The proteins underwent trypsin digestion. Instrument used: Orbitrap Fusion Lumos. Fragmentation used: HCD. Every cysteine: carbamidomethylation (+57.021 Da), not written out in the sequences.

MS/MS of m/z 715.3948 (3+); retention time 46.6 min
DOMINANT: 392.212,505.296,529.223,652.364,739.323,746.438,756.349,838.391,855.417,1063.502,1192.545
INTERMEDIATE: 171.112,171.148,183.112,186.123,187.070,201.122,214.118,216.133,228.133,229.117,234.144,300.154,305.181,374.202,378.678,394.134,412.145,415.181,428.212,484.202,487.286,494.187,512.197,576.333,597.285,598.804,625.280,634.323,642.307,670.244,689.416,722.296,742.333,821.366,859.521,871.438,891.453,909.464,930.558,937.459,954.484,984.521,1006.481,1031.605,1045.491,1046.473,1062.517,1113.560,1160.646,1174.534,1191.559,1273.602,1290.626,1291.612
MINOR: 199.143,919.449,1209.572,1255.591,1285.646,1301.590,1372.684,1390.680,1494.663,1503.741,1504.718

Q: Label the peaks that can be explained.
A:
y2 +SK: 234.14
y3 +A: 305.18
y4 +S: 392.21
y5 +L: 505.30
y6 +A: 576.33
y7 +L: 689.42
y8 +G: 746.44
y9 +L: 859.52
y10 +A: 930.56
y11 +T: 1031.61
y12 +E: 1160.65
b8: 871.44
b9 +I: 984.52
b10 +E: 1113.56
b12 +TA: 1285.65
y2-H2O: 216.13
y4-H2O: 374.20
y5-H2O: 487.29
b11-H2O++: 598.80
b12-H2O++: 634.32
int. GGI: 228.13
int. GIE: 300.15

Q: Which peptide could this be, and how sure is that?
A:
* KHIYTNGGIETALGLALSASK | 99%

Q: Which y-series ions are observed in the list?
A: y2, y3, y4, y5, y6, y7, y8, y9, y10, y11 and y12.